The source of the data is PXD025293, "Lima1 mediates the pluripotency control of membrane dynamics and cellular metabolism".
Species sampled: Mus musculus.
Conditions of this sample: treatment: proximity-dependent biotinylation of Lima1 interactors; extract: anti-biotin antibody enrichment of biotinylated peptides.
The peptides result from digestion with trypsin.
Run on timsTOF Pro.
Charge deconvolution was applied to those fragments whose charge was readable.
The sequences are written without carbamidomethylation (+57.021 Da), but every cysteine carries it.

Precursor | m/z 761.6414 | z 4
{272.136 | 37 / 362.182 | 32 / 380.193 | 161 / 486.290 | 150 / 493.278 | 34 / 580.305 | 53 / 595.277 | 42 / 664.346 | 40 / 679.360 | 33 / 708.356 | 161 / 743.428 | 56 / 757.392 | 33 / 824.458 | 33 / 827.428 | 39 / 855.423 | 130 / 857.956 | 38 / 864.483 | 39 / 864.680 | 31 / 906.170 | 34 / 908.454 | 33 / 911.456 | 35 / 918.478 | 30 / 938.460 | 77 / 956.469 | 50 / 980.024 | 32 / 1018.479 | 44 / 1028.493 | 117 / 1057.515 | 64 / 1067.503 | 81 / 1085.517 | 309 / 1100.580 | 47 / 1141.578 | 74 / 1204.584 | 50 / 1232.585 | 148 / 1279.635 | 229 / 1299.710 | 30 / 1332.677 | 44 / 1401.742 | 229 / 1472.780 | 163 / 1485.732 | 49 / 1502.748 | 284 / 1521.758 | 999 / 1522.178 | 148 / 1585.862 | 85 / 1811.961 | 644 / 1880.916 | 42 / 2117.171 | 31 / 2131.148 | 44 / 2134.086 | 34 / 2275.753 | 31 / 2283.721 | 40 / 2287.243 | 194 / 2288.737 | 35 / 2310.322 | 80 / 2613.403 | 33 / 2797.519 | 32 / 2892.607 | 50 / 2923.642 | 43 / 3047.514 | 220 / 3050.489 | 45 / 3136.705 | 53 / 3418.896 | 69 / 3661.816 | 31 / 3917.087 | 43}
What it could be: {"DRHWLFTEFPELAPSHSHLTGVPLEK": "99%"}
Modifications: none
Elemental formula: C141H207N37O39
Calculated mass: 3042.5352 Da
Precursor mass error: +0.4 ppm
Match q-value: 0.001
Protein: tRNA N(3)-cytidine methyltransferase METTL2 (Mettl2, Q8BMK1)
Protein positions: 92-117
Observed mass: 3042.536 Da
Residues the ladder does not order: D1-R2, H3-W4, P14-L19, T20-V22, P23-K26
Labelled peaks:
| m/z | ion |
|---|---|
| 1811.96 | y17 |
| 1085.52 | b8 |
| 1279.64 | b22^2+ |
| 1401.74 | y13 |
| 1472.78 | y14 |
| 708.36 | b5 |
| 486.29 | y4 |
| 1232.59 | b9 |
| 855.42 | b6 |
| 1585.86 | y15 |
| 1067.50 | b8-H2O |
| 938.46 | b7-H2O |
| 1057.52 | a8 |
| 743.43 | y7 |
| 1204.58 | a9 |
| 956.47 | b7 |
| 595.28 | b4 |
| 827.43 | a6 |
| 857.96 | y16^2+ |
| 272.14 | b2 |
| 757.39 | p-NH3^4+ |
| 980.02 | y18^2+ |